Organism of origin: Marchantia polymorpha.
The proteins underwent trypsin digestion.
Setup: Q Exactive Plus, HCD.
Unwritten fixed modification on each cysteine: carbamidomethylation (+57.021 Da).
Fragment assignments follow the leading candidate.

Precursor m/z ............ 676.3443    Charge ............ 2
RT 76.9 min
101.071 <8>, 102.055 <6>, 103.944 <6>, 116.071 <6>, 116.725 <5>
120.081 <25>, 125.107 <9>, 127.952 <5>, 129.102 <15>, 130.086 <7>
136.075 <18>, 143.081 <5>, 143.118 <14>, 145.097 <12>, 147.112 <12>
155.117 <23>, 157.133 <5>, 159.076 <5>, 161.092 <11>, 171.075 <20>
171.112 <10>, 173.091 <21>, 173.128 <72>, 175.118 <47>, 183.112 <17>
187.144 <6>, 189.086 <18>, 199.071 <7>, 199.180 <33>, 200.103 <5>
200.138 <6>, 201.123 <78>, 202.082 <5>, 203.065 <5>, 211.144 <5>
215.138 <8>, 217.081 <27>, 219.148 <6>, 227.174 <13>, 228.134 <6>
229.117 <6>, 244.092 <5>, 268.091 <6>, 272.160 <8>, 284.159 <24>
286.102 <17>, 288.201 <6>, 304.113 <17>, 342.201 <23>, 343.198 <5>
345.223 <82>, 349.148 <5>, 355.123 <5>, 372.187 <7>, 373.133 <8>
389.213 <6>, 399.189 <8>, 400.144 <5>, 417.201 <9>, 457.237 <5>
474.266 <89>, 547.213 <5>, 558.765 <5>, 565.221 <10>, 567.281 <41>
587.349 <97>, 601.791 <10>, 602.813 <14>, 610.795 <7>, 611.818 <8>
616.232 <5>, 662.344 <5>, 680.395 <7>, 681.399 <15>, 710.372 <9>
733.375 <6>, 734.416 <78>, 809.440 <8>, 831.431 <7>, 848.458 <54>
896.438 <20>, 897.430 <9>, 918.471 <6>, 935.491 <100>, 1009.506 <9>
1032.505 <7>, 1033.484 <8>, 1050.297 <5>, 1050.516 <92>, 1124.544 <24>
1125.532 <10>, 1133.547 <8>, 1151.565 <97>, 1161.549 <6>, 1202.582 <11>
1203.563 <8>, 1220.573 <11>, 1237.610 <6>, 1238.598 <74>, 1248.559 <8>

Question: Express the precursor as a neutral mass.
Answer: 1350.674 Da, found by subtracting 1.00728 from the m/z and multiplying the difference by 2.

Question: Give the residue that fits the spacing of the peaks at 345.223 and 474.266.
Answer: It works out to 129.043, which fits glutamate (E) (residue mass 129.043).

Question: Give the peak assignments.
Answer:
ion	m/z
immonium E	102.055
immonium F	120.081
internal GL-CO	143.118
internal ST-CO	161.092
internal ST-H2O	171.075
internal GL	171.112
a2	173.128
y1	175.118
b2-H2O	183.112
internal ST	189.086
internal TD-H2O	199.071
b2	201.123
internal SN	202.082
internal DS	203.065
internal TD	217.081
b3-H2O	284.159
internal STD-H2O	286.102
y2	288.201
internal STD	304.113
y3	345.223
internal SNF	349.148
b4-H2O	399.189
b4	417.201
y4-NH3	457.237
y4	474.266
y10-H2O^2	567.281
y5	587.349
y11-H2O^2	610.795
y6	734.416
y7-NH3	831.431
y7	848.458
y8-NH3	918.471
y8	935.491
y9-H2O	1032.505
y9-NH3	1033.484
y9	1050.516
y10-H2O	1133.547
y10	1151.565
y11	1238.598

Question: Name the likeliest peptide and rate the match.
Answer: {"LSTDSNFIEGLR": "firm"}
Further peaks fit a co-eluting peptide: ILDIYEDQLTK, charge 2, m/z 675.86; its peaks: y1 147.112, b2 227.174, b3 342.201, y6 733.375, y7 896.438, y9 1124.544